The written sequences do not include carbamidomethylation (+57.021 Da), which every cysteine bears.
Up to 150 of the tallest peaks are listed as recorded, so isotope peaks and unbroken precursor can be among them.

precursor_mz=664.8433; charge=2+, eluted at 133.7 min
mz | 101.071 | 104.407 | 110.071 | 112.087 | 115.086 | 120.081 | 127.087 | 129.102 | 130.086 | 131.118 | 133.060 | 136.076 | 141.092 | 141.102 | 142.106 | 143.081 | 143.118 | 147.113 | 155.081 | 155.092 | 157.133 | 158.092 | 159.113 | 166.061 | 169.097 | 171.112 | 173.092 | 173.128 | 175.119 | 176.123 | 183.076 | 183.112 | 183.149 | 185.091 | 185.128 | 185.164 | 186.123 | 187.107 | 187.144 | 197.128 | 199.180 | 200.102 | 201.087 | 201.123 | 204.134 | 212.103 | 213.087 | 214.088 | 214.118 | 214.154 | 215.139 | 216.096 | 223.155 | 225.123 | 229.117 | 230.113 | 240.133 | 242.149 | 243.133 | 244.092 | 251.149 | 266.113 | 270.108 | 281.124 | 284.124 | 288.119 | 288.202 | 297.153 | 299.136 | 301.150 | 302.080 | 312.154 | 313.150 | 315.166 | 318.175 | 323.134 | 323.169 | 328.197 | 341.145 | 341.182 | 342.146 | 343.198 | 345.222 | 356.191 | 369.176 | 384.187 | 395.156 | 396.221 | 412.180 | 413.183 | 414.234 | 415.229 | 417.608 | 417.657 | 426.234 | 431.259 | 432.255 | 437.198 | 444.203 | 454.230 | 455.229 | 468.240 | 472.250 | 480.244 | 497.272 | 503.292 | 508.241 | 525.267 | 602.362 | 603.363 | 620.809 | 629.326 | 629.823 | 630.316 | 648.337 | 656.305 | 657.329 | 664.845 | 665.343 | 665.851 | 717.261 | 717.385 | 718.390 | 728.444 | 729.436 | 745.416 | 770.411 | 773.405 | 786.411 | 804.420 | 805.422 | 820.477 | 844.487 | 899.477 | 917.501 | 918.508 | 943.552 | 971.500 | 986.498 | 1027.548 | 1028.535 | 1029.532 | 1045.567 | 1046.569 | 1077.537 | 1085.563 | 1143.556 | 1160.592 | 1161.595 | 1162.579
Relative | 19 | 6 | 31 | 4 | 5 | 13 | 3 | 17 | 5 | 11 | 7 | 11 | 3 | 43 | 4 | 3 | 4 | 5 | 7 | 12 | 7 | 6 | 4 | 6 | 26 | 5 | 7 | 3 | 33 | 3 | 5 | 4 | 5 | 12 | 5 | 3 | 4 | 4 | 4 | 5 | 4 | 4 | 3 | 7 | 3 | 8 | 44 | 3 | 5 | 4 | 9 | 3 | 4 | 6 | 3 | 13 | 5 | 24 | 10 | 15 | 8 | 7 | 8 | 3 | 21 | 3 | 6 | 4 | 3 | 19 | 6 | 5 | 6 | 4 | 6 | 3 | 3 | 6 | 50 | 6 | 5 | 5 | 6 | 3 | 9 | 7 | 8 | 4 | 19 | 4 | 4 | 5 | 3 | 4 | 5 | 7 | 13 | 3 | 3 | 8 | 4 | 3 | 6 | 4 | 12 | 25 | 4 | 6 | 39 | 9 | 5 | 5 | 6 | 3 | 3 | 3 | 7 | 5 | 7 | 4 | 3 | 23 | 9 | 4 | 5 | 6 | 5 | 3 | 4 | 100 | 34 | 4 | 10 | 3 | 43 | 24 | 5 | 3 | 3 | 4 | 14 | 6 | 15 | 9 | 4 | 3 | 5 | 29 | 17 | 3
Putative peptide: APDQLSDVASGLR (confidence 99%)
Precursor error: -0.9 ppm; Matched intensity: 64%; Bond coverage: 12 of 12; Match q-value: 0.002; Source protein: 5-methyltetrahydropteroyltriglutamate--homocysteine methyltransferase (metE, Q7WKM7); Location: 275-287; Species: Bordetella bronchiseptica; Observed mass: 1327.672 Da
Peak identities: 101.071 imm. Q | 112.087 imm. R-NH3 | 141.102 a2 | 142.106 a2 isotope | 143.118 internal VA-CO | 158.092 y1-NH3 | 169.097 b2 | 171.112 internal VA | 173.128 internal LS-CO | 175.119 y1 | 176.123 y1 isotope | 183.112 internal LS-H2O | 185.091 internal PD-CO | 201.123 internal LS | 213.087 internal PD | 214.088 internal PD isotope | 214.154 internal QL-CO | 216.096 internal ASG | 242.149 internal QL | 244.092 internal DQ | 266.113 b3-H2O | 284.124 b3 | 288.202 y2 | 315.166 internal VASG | 328.197 y3-NH3 | 341.145 internal PDQ | 342.146 internal PDQ isotope | 345.222 y3 | 384.187 a4 | 395.156 b4-NH3 | 412.180 b4 | 413.183 b4 isotope | 415.229 y4-NH3 | 432.255 y4 | 454.230 internal PDQL | 497.272 a5 | 503.292 y5 | 508.241 b5-NH3 | 525.267 b5 | 602.362 y6 | 603.363 y6 isotope | 620.809 y12-NH3++ | 629.326 y12++ | 629.823 y12++ isotope | 664.845 prec++ | 665.343 prec++ isotope | 717.385 y7 | 718.390 y7 isotope | 786.411 y8-H2O | 804.420 y8 | 805.422 y8 isotope | 917.501 y9 | 918.508 y9 isotope | 1027.548 y10-H2O | 1028.535 y10-NH3 | 1029.532 y10-NH3 isotope | 1045.567 y10 | 1046.569 y10 isotope | 1143.556 y11-NH3 | 1160.592 y11 | 1161.595 y11 isotope

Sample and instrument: The sample under study is from Bordetella bronchiseptica. Sample details: material: cells; medium: Stainer-Scholte medium. Protease: trypsin. The data come from Q Exactive.